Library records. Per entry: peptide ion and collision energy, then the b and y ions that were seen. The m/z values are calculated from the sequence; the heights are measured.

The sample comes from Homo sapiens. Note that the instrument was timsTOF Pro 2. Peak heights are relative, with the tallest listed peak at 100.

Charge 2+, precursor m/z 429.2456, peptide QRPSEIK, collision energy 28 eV
1) 260.197|27 y2
2) 285.167|30 b2
3) 469.252|21 b4
4) 476.271|12 y4
5) 573.324|12 y5
6) 598.294|100 b5
7) 711.378|62 b6

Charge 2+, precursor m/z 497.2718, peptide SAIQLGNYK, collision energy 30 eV
1) 272.160|29 b3
2) 310.176|35 y2
3) 400.219|30 b4
4) 424.219|26 y3
5) 481.241|97 y4
6) 513.303|4 b5
7) 594.325|100 y5
8) 684.367|27 b7
9) 722.383|64 y6
10) 835.467|30 y7
11) 906.504|16 y8

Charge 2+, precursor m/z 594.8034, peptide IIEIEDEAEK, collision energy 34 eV
1) 227.175|16 b2
2) 276.155|7 y2
3) 347.193|14 y3
4) 356.218|24 b3
5) 476.235|17 y4
6) 591.262|36 y5
7) 720.305|65 y6
8) 833.389|40 y7
9) 962.431|100 y8
10) 1075.515|16 y9

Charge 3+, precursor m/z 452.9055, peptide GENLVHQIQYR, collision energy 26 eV
1) 338.182|51 y2
2) 422.725|85 y6(2+)
3) 466.241|56 y3
4) 472.259|100 y7(2+)
5) 513.267|63 b5
6) 528.801|75 y8(2+)
7) 579.325|58 y4
8) 585.823|65 y9(2+)
9) 591.799|65 b10(2+)
10) 707.383|80 y5
11) 778.384|44 b7
12) 844.442|44 y6
13) 943.511|55 y7

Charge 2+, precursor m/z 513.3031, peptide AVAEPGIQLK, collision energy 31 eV
1) 242.150|12 b3
2) 260.197|9 y2
3) 371.193|13 b4
4) 388.255|29 y3
5) 468.245|13 b5
6) 501.340|16 y4
7) 525.267|8 b6
8) 558.361|8 y5
9) 638.351|12 b7
10) 655.414|100 y6
11) 766.409|13 b8
12) 784.456|12 y7
13) 855.493|65 y8
14) 954.562|5 y9

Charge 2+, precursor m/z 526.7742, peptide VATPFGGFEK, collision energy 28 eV
1) 537.267|37 y5
2) 684.335|24 y6
3) 781.388|100 y7
4) 882.436|100 y8
5) 953.473|29 y9

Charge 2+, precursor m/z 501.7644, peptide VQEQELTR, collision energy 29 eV
1) 228.134|6 b2
2) 276.167|8 y2
3) 357.177|10 b3
4) 389.251|21 y3
5) 485.235|7 b4
6) 518.293|19 y4
7) 646.352|48 y5
8) 727.362|10 b6
9) 775.394|100 y6
10) 828.410|3 b7
11) 903.453|18 y7

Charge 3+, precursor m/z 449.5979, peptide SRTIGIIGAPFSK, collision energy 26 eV
1) 345.188|12 b3
2) 381.213|25 y3
3) 458.272|21 b4
4) 478.266|85 y4
5) 515.294|52 b5
6) 549.303|24 y5
7) 606.325|100 y6
8) 628.378|84 b6
9) 630.377|47 y12(2+)
10) 719.409|16 y7
11) 798.483|40 b8
12) 869.520|29 b9

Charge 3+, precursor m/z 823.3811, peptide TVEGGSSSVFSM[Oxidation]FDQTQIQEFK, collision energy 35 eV
1) 294.181|31 y2
2) 330.166|58 b3
3) 387.187|26 b4
4) 423.224|52 y3
5) 444.209|73 b5
6) 447.240|72 y7(2+)
7) 551.282|74 y4
8) 664.366|100 y5
9) 705.305|58 b8
10) 759.351|94 y12(2+)
11) 792.425|59 y6
12) 804.373|77 b9
13) 832.885|72 y13(2+)
14) 882.419|89 y14(2+)
15) 893.473|27 y7
16) 951.442|67 b10
17) 1021.531|25 y8
18) 1038.474|85 b11
19) 1069.989|55 y19(2+)
20) 1134.510|63 y20(2+)
21) 1136.558|66 y9
22) 1185.509|65 b12
23) 1283.627|34 y10
24) 1430.662|57 y11
25) 1517.694|37 y12
26) 1664.762|45 y13

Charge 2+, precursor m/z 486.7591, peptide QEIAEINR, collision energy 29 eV
1) 258.108|6 b2
2) 289.162|8 y2
3) 371.193|3 b3
4) 402.246|23 y3
5) 442.230|1 b4
6) 531.289|46 y4
7) 571.272|1 b5
8) 602.326|100 y5
9) 684.356|1 b6
10) 715.410|81 y6
11) 798.399|2 b7
12) 844.452|19 y7

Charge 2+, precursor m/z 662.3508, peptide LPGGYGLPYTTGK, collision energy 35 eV
1) 305.182|33 y3
2) 325.187|38 b4
3) 406.230|62 y4
4) 488.250|46 b5
5) 545.272|74 b6
6) 658.356|62 b7
7) 666.346|100 y6
8) 755.409|76 b8
9) 779.430|38 y7
10) 836.451|54 y8
11) 918.472|62 b9
12) 999.515|49 y9
13) 1056.536|37 y10
14) 1113.557|63 y11
15) 1120.567|49 b11